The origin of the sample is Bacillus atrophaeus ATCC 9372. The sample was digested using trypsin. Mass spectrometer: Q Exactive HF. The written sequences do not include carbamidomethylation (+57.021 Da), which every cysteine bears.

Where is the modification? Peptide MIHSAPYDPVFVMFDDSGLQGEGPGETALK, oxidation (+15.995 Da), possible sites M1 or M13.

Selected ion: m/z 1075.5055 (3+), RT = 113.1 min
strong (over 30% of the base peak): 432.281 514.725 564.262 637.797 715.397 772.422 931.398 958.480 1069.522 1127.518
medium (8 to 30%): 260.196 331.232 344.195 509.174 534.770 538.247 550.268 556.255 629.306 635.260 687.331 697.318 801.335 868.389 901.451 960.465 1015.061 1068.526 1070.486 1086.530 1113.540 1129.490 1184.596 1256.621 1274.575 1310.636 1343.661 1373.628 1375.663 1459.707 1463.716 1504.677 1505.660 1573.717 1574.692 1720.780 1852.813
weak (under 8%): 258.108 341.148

site: M1 | peptide: M[Oxidation]IHSAPYDPVFVMFDDSGLQGEGPGETALK. Placement on M1 fits b10^2 at 564.262, b8 at 931.398 and b10 at 1127.518; placement on M13 does not.

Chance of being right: 0.99
Explained peaks: 260.196 y2, 331.232 y3, 344.195 int. PVF, 432.281 y4, 514.725 b9^2, 534.770 y11-H2O^2, 538.247 b5-H2O, 556.255 b5, 564.262 b10^2, 637.797 b11^2, 687.331 b12^2, 715.397 y7, 772.422 y8, 901.451 y9, 931.398 b8, 958.480 y10, 1068.526 y11-H2O, 1069.522 y11-NH3, 1086.530 y11, 1127.518 b10, 1274.575 b11, 1343.661 y14, 1504.677 b13, 1573.717 y16, 1720.780 y17